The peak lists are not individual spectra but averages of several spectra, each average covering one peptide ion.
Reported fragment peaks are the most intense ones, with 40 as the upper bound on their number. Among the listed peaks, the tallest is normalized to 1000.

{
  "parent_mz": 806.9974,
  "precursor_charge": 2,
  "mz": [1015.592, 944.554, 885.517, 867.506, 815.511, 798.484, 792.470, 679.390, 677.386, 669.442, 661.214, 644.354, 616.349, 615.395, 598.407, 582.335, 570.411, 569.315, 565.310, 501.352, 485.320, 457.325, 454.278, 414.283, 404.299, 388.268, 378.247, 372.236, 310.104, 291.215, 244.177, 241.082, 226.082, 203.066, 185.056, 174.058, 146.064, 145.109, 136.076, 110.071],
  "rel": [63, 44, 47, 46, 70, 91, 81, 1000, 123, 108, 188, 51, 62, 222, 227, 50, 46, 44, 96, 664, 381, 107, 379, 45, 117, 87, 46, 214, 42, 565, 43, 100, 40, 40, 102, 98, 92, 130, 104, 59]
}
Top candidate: (+144.10)-VQLLAESINPIK(+144.10) (confidence 0.99)
Molecular formula: C68[13C]6H129N17[15N]2O20
Calculated mass: 1611.9803 Da
Share of listed intensity explained: 52%
Bonds covered: 11 of 11
Order not shown by the fragments: none
Peak annotations:
291.22 y1
404.30 y2
501.35 y3
615.40 y4
815.51 y6
944.55 y7
1015.59 y8
244.18 b1
372.24 b2
485.32 b3
598.41 b4
669.44 b5
798.48 b6
885.52 b7
867.51 b7-H2O
457.33 a3
570.41 a4
145.11 intact tag

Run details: The sample material stems from Plasmodium falciparum. Fragmentation: HCD.